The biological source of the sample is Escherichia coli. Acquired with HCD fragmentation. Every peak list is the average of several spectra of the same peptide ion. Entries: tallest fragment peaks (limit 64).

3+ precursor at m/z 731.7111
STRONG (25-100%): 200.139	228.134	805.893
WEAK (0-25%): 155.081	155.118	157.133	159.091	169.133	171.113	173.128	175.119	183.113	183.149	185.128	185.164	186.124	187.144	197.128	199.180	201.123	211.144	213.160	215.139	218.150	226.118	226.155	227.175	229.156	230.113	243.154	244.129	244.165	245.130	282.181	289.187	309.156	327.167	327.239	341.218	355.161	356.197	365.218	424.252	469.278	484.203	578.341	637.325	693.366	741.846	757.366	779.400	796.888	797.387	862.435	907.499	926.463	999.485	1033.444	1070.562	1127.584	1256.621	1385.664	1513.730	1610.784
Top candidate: N[Deamidated]IIAGLPGAEEGYTLDQFRK
Assignment confidence: 99%
Formula: C98H153N25O32; Explained intensity: 40%; Cleavages seen: 11 of 19; Protein match: Mannonate dehydratase (uxuA, P24215); Residues whose order the peaks leave open: N1-I3, A4-G5, G8-A9, T14-L15, Q17-K20
Peak annotations: 805.89 y(14)++; 1610.78 y(14)+; 1127.58 y(9)+; 578.34 y(4)+; 226.12 PGA internal; 355.16 PGAE internal; 1256.62 y(10)+; 907.50 y(7)+; 1385.66 y(11)+; 797.39 y(14)-NH3++; 484.20 PGAEE internal; 796.89 y(14)-H2O++; 926.46 y(17)++; 1513.73 y(13)+; 693.37 y(5)+; 201.12 a(2)+; 757.37 y(13)++; 1070.56 y(8)+; 862.44 y(15)++